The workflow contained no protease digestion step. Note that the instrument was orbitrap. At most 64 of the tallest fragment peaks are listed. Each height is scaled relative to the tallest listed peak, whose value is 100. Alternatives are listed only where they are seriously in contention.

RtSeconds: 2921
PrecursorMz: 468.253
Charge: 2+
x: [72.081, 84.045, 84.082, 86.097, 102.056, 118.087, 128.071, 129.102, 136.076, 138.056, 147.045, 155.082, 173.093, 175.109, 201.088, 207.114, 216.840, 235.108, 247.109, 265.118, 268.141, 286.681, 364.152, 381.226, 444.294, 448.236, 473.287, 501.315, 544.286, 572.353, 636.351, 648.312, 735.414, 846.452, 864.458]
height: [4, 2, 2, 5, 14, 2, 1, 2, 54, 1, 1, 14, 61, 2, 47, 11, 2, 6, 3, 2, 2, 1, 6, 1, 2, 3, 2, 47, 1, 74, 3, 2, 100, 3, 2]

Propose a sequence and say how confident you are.
* AEYAGRLGV, confident

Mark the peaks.
Imm-V 72.081
Imm-E-H2O 84.045
Imm-L/I 86.097
Imm-E 102.056
y1 118.087
Imm-Y 136.076
a2 173.093
y2 175.109
b2 201.088
int. YA-CO 207.114
int. YA 235.108
y6++ 286.681
b3 364.152
y4 444.294
y5 501.315
y6 572.353
b6 648.312
y7 735.414
y8-H2O 846.452
y8 864.458

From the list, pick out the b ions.
b2, b3 and b6.

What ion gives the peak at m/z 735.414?
The peak at m/z 735.414 is assigned to y7, which represents the last 7 residues (YAGRLGV), charge 1+.